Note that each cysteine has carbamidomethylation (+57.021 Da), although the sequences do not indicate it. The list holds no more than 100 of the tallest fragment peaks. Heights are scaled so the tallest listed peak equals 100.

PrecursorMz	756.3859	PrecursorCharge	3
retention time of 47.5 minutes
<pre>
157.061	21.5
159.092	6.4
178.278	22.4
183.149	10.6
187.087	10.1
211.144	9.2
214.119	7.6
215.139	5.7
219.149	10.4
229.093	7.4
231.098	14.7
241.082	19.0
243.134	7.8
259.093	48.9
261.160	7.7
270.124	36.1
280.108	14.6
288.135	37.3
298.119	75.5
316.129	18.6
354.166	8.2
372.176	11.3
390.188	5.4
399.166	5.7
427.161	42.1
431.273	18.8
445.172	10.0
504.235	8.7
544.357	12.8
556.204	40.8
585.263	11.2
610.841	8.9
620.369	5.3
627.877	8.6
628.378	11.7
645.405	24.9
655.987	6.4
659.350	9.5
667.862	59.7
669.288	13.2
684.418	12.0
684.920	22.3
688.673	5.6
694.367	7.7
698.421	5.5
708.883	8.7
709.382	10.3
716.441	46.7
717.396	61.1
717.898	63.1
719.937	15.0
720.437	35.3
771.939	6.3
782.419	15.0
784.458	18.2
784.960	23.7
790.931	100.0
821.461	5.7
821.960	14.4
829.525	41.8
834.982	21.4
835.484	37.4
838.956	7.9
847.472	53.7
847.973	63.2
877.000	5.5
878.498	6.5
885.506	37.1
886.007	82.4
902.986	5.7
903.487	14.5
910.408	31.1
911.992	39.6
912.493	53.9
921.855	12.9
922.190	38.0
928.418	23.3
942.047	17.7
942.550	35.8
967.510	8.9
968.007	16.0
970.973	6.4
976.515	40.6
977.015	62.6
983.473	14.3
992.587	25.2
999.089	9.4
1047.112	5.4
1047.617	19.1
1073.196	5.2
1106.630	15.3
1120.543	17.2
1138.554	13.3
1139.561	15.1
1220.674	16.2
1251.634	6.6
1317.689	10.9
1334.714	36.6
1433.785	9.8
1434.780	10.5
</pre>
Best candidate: EWEELFVNNNYLATIRQK (99%)
PTMs: none | Monoisotopic mass: 2266.1382 Da | Precursor error: -1.0 ppm | Matched intensity: 63% | Backbone bonds with an ion: 14 of 17 | From protein: TBC1 domain family member 5 (TBC1D5, Q92609) | Location: 58-75 | Neutral mass: 2266.136 Da | Order taken from the database: E1-W2, R16-K18
Matched peaks: W immonium 159.092 | VN internal 214.119 | TI internal 215.139 | NN internal 229.093 | EE-CO internal 231.098 | EE-H2O internal 241.082 | EL internal 243.134 | EE internal 259.093 | LF internal 261.160 | a2 288.135 | b2-H2O 298.119 | b2 316.129 | EEL-H2O internal 354.166 | EEL internal 372.176 | b3-H2O 427.161 | y3 431.273 | b3 445.172 | y4 544.357 | b4-H2O 556.204 | y10++ 610.841 | y5-NH3 628.378 | y5 645.405 | y11-NH3++ 659.350 | y11++ 667.862 | b5-H2O 669.288 | y12-NH3++ 708.883 | y12-NH3++ isotope 709.382 | y6 716.441 | y12++ 717.396 | y12++ isotope 717.898 | y13-NH3++ 782.419 | y13++ 790.931 | y7 829.525 | y14-NH3++ 838.956 | y14++ 847.472 | y14++ isotope 847.973 | y15-H2O++ 902.986 | y15-NH3++ 903.487 | y15++ 911.992 | y15++ isotope 912.493 | y16-H2O++ 967.510 | y16-NH3++ 968.007 | y16++ 976.515 | y16++ isotope 977.015 | y8 992.587 | y9 1106.630 | y10 1220.674 | y11-NH3 1317.689 | y11 1334.714 | y12 1433.785 | y12 isotope 1434.780

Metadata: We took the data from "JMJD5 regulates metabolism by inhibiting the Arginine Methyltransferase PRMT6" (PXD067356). The study's record names Homo sapiens and Mus musculus. Sample conditions: genotype: JMJD5 wild type. Proteolytic enzyme: trypsin. Recorded with HCD fragmentation (instrument: Orbitrap Fusion Lumos).